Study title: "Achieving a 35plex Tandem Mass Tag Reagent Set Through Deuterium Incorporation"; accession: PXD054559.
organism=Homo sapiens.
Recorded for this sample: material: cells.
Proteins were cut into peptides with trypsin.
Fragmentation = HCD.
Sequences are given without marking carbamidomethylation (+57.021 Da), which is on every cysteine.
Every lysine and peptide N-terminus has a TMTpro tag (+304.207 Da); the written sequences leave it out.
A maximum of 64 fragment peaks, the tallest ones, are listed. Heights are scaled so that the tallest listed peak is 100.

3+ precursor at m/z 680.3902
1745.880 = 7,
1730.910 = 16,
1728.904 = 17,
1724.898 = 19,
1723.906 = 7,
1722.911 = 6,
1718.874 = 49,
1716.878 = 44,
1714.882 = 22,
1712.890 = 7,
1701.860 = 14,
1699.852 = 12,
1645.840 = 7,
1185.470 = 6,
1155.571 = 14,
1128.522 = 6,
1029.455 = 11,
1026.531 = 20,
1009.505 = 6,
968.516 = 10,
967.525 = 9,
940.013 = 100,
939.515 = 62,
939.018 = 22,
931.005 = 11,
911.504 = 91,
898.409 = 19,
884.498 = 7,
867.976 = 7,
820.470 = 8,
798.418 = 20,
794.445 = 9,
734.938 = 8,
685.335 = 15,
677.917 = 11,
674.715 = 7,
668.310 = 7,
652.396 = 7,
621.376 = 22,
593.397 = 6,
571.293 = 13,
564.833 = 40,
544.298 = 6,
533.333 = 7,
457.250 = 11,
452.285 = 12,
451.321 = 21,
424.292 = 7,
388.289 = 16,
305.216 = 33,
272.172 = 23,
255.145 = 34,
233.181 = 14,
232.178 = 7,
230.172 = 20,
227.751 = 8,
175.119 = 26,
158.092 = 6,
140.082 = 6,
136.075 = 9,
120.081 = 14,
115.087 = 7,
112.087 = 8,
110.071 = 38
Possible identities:
* FKEDLLNNGQPR: very strong, 99%
Modified residues: only the fixed ones
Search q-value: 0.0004
Source protein: Palladin (PALLD, Q8WX93)
Protein positions: 914-925
Observed mass: 2038.149 Da
Fragment ions:
1745.880 = 7 "unassigned",
1730.910 = 16 "unassigned",
1728.904 = 17 "unassigned",
1724.898 = 19 "unassigned",
1723.906 = 7 "unassigned",
1722.911 = 6 "unassigned",
1718.874 = 49 "unassigned",
1716.878 = 44 "unassigned",
1714.882 = 22 "unassigned",
1712.890 = 7 "unassigned",
1701.860 = 14 "unassigned",
1699.852 = 12 "unassigned",
1645.840 = 7 "unassigned",
1185.470 = 6 "unassigned",
1155.571 = 14 "y10",
1128.522 = 6 "unassigned",
1029.455 = 11 "unassigned",
1026.531 = 20 "y9",
1009.505 = 6 "y9-NH3",
968.516 = 10 "unassigned",
967.525 = 9 "unassigned",
940.013 = 100 "unassigned",
939.515 = 62 "unassigned",
939.018 = 22 "unassigned",
931.005 = 11 "unassigned",
911.504 = 91 "y8",
898.409 = 19 "unassigned",
884.498 = 7 "b10++",
867.976 = 7 "unassigned",
820.470 = 8 "b9++",
798.418 = 20 "y7",
794.445 = 9 "y11++",
734.938 = 8 "b7++",
685.335 = 15 "y6",
677.917 = 11 "b6++",
674.715 = 7 "parent-NH3+++",
668.310 = 7 "y6-NH3",
652.396 = 7 "unassigned",
621.376 = 22 "b5++",
593.397 = 6 "unassigned",
571.293 = 13 "y5",
564.833 = 40 "b4++",
544.298 = 6 "unassigned",
533.333 = 7 "unassigned",
457.250 = 11 "y4",
452.285 = 12 "b1",
451.321 = 21 "unassigned",
424.292 = 7 "a1",
388.289 = 16 "unassigned",
305.216 = 33 "cleaved tag",
272.172 = 23 "y2",
255.145 = 34 "y2-NH3",
233.181 = 14 "unassigned",
232.178 = 7 "unassigned",
230.172 = 20 "unassigned",
227.751 = 8 "unassigned",
175.119 = 26 "y1",
158.092 = 6 "y1-NH3",
140.082 = 6 "unassigned",
136.075 = 9 "unassigned",
120.081 = 14 "imm F",
115.087 = 7 "unassigned",
112.087 = 8 "imm R-NH3",
110.071 = 38 "unassigned"